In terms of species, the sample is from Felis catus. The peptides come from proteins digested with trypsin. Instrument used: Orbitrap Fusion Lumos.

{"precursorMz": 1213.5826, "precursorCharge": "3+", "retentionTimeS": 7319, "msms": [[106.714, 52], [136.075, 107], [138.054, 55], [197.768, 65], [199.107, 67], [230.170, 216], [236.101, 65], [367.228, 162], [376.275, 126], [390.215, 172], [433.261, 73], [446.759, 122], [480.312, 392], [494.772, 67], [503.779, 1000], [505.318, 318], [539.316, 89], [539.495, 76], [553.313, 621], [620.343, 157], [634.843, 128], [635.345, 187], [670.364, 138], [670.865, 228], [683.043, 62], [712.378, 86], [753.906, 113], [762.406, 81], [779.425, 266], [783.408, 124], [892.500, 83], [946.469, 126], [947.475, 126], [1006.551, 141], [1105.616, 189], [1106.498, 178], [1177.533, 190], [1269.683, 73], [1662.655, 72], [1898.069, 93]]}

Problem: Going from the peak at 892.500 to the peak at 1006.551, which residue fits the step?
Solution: Spacing 114.051 -> asparagine (N), residue mass 114.043.

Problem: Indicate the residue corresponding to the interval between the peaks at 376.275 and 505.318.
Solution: It works out to 129.043, which fits glutamate (E) (residue mass 129.043).

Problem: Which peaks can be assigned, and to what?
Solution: {"b7++": 503.779, "b8++": 553.313, "b2": 480.312, "y2": 505.318, "b5": 779.425, "cleaved tag": 230.170, "y7": 1177.533, "b8": 1105.616, "b9++ 13C": 635.345, "y6": 1106.498, "b5++": 390.215, "b1": 367.228, "y3": 620.343, "b7": 1006.551, "b10++": 670.364, "b9++": 634.843, "y5 13C": 947.475, "y1": 376.275, "y5": 946.469, "y4": 783.408, "b6++": 446.759, "Imm-Y": 136.075, "b11-NH3++": 712.378, "b6": 892.500, "b12-H2O++": 762.406, "b7-H2O++": 494.772, "int. PT": 199.107}

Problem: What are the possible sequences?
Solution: [+229.1629]-HLPSDINVYATTAANPTESSYAC[+57.0215]YYDEK[+229.1629]
Conf.: secure